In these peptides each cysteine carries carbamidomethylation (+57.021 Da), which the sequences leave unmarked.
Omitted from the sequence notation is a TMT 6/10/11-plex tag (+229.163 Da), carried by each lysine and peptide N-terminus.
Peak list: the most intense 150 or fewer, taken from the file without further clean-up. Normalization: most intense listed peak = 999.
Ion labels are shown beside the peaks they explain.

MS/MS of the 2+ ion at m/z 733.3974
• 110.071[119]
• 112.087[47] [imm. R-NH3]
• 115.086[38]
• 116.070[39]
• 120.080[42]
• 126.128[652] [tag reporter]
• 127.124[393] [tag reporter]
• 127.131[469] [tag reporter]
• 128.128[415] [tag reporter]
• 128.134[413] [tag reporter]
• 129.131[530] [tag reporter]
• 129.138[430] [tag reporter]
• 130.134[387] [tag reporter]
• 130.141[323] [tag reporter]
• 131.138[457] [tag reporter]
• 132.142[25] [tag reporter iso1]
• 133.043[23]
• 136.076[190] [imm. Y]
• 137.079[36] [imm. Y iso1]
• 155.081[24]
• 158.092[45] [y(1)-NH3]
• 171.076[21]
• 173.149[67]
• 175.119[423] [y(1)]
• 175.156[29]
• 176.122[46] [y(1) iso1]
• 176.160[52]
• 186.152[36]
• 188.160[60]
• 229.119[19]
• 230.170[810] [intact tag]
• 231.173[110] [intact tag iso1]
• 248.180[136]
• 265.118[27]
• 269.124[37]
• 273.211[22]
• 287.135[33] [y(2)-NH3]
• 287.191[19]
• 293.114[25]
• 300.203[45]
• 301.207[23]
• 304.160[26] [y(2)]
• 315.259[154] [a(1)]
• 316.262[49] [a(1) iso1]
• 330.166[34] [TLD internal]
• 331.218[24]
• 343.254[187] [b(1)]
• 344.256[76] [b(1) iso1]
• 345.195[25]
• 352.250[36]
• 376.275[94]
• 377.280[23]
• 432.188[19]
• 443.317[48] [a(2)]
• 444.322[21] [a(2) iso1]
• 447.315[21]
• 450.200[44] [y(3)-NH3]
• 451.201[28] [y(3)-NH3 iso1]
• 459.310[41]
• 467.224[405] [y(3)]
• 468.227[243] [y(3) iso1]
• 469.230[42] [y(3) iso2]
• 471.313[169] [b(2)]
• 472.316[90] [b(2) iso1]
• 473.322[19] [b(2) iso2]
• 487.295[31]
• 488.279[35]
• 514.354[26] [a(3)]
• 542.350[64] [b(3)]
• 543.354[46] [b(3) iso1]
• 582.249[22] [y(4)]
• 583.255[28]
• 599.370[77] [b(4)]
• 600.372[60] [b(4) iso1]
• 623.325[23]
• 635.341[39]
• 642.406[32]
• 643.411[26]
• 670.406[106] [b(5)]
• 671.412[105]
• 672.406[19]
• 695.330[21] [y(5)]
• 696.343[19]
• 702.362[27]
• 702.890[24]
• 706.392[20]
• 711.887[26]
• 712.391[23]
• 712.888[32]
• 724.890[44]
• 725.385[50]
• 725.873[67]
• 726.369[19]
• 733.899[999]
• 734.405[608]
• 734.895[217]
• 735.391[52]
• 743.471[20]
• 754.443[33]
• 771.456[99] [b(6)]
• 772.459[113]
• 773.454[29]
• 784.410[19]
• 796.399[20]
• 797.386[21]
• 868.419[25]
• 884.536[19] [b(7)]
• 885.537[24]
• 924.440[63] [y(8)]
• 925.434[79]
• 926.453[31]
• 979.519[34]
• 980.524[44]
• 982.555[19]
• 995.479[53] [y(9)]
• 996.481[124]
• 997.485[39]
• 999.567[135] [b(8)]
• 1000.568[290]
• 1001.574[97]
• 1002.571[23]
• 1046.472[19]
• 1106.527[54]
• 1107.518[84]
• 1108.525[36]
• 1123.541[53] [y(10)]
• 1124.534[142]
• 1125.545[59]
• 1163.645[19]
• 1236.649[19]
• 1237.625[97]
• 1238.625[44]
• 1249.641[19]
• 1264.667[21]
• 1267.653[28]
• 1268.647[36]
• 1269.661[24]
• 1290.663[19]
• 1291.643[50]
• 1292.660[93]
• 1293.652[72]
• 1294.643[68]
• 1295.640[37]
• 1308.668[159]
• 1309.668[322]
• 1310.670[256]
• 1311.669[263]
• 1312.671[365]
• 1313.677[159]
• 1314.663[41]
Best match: LQAGATLDYER - 99%
Mods: only the fixed ones
Monoisotopic mass: 1464.7775 Da
Intensity explained: 54%
Protein match: Cadherin-related family member 1 (CDHR1, Q96JP9)
Taxon: Homo sapiens

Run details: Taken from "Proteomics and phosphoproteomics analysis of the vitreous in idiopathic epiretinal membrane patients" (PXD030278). The sample under study is from Homo sapiens. Vitreous lysed with protease and phosphatase inhibitors, acetone-precipitated, trypsin-digested, TMT-labelled, high-pH RP fractionated into 9 fractions, IMAC phosphopeptide enrichment; nanoLC-MS/MS on Orbitrap Exploris 480 with FAIMS, DDA HCD. Conditions of this sample: material: vitreous humor. Proteins were cut into peptides with trypsin. The peptide ions were fragmented by HCD; the mass spectrometer was Orbitrap Exploris 480.